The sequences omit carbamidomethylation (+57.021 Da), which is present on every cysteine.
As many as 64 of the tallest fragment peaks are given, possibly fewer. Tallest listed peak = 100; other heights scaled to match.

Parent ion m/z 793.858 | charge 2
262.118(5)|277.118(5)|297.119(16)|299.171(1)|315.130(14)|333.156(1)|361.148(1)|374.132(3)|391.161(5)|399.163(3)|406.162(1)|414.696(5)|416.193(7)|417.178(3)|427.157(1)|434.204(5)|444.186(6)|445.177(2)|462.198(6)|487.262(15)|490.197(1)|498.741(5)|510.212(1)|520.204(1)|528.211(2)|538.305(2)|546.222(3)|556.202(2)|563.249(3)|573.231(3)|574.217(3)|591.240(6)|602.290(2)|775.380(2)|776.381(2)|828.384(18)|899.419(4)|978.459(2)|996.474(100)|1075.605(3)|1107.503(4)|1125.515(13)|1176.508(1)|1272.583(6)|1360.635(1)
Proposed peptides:
  EANFEPAPEDGPGTR: 0.99
PTMs: none; Calculated mass: 1585.7009 Da; Share of listed intensity explained: 86%; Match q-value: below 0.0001; Stretches of unproven order: E1-N3, P8-E9, G11-R15
Assigned peaks:
- int NF, 262.12
- int FE, 277.12
- b3-H2O+, 297.12
- b3+, 315.13
- int ANF, 333.16
- int NFE, 391.16
- y8++, 414.70
- a4+, 434.20
- b4-H2O+, 444.19
- b4-NH3+, 445.18
- b4+, 462.20
- y5+, 487.26
- y10++, 498.74
- a5+, 563.25
- b5-H2O+, 573.23
- b5-NH3+, 574.22
- b5+, 591.24
- y6+, 602.29
- y8+, 828.38
- y9+, 899.42
- y10-H2O+, 978.46
- y10+, 996.47
- y11-H2O+, 1107.50
- y11+, 1125.52
- y12+, 1272.58

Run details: The biological source of the sample is Myxococcus xanthus. Experimental condition: material: cells; treatment: biotin 100 µM and cephalexin 35 µg/ml; time: 4 h; medium: 1% CTT liquid medium; extract: streptavidin enrichment of biotinylated proteins, on-bead tryptic digest. Enzyme: trypsin. MS instrument: Orbitrap Exploris 480 | fragmentation: HCD.